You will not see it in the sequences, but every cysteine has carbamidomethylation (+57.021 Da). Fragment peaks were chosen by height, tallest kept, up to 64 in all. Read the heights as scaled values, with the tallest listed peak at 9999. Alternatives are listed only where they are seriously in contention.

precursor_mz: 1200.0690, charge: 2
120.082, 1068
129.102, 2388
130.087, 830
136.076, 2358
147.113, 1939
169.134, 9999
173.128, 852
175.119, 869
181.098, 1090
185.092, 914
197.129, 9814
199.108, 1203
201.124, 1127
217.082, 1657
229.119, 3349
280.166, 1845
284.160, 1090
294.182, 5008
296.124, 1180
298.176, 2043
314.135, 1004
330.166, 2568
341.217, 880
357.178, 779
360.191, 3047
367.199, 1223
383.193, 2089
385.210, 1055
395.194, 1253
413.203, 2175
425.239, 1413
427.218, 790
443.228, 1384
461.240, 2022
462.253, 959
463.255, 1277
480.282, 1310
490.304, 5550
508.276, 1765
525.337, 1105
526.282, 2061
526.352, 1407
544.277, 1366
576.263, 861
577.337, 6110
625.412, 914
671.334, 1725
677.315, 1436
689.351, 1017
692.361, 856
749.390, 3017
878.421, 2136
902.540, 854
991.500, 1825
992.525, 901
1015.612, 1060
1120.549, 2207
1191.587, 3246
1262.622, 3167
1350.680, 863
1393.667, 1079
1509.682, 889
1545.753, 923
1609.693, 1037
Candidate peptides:
* IDTPVYTTDMAAELEGDSPVFK (prob. 99%)
Elemental formula: C106H163N23O38S | Cleavages seen: 17 of 21 | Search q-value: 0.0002 | Observed mass: 2398.123 Da | Order not fixed by the main ion series: I1-D2, T7-D9, P19-V20
Marked peaks:
120.082, 1068 imm F
129.102, 2388 y1-H2O
130.087, 830 y1-NH3
136.076, 2358 imm Y
147.113, 1939 y1
169.134, 9999 internal-PV-CO
173.128, 852 unknown
175.119, 869 unknown
181.098, 1090 internal-TP-H2O
185.092, 914 internal-SP
197.129, 9814 internal-PV
199.108, 1203 internal-TP
201.124, 1127 a2
217.082, 1657 internal-DT
229.119, 3349 b2
280.166, 1845 internal-TPV-H2O
284.160, 1090 internal-SPV
294.182, 5008 y2
296.124, 1180 internal-DTP-H2O
298.176, 2043 internal-TPV
314.135, 1004 internal-DTP
330.166, 2568 b3
341.217, 880 unknown
357.178, 779 unknown
360.191, 3047 internal-PVY
367.199, 1223 unknown
383.193, 2089 unknown
385.210, 1055 internal-AAEL
395.194, 1253 unknown
413.203, 2175 internal-DTPV
425.239, 1413 unknown
427.218, 790 b4
443.228, 1384 unknown
461.240, 2022 internal-TPVY
462.253, 959 unknown
463.255, 1277 unknown
480.282, 1310 unknown
490.304, 5550 y4
508.276, 1765 b5-H2O
525.337, 1105 unknown
526.282, 2061 b5
526.352, 1407 unknown
544.277, 1366 unknown
576.263, 861 unknown
577.337, 6110 y5
625.412, 914 unknown
671.334, 1725 b6-H2O
677.315, 1436 internal-PVYTTD
689.351, 1017 b6
692.361, 856 y6
749.390, 3017 y7
878.421, 2136 y8
902.540, 854 unknown
991.500, 1825 y9
992.525, 901 unknown
1015.612, 1060 unknown
1120.549, 2207 y10
1191.587, 3246 y11
1262.622, 3167 y12
1350.680, 863 unknown
1393.667, 1079 y13
1509.682, 889 unknown
1545.753, 923 unknown
1609.693, 1037 unknown

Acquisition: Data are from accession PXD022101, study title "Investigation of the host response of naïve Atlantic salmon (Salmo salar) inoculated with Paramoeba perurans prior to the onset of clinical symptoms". Species of origin: Salmo salar. Sample details: material: blood serum. Protease: trypsin. Fragmentation was carried out by HCD, with Q Exactive as the instrument.